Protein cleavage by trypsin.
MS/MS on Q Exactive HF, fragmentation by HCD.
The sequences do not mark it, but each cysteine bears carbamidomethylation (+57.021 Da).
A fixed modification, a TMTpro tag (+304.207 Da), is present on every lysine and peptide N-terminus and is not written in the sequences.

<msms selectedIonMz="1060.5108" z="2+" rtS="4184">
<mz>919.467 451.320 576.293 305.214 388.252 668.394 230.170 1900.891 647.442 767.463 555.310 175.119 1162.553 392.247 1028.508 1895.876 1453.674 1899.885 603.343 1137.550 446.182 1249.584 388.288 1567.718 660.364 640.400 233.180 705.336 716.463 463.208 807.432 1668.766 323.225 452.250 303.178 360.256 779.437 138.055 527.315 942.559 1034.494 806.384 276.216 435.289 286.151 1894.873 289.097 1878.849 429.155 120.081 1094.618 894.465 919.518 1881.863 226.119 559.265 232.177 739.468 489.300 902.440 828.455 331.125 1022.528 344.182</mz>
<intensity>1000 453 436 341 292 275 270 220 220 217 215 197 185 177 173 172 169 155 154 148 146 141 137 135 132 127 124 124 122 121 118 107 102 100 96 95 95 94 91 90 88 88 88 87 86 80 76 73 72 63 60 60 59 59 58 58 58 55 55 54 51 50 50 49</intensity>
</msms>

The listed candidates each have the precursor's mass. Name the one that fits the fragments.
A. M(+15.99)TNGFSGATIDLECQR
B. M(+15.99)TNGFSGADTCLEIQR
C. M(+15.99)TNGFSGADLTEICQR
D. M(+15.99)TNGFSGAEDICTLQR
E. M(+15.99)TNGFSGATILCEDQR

Candidate C: M(+15.99)TNGFSGADLTEICQR. For the b and y ions, the match counts are 11 for A, 10 for B, 14 for C, 9 for D and 9 for E.

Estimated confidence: 99%
Explained peaks:
175.119 → y1 +R
303.178 → y2 +Q
463.208 → y3 +C
576.293 → y4 +I
705.336 → y5 +E
806.384 → y6 +T
919.467 → y7 +L
1034.494 → y8 +D
1162.553 → y10 +GA
1249.584 → y11 +S
1453.674 → y13 +GF
1567.718 → y14 +N
1668.766 → y15 +T
452.250 → b1 +M(+15.99)
286.151 → y2-NH3
446.182 → y3-NH3
559.265 → y4-NH3
902.440 → y7-NH3
489.300 → b2-CH4SO
603.343 → b3-CH4SO
660.364 → b4-CH4SO
807.432 → b5-CH4SO
894.465 → b6-CH4SO
1022.528 → b8-CH4SO
1137.550 → b9-CH4SO
1028.508 → precursor-CH4SO²⁺
331.125 → internal SGAD
344.182 → internal LTE
120.081 → Imm-F
305.214 → cleaved tag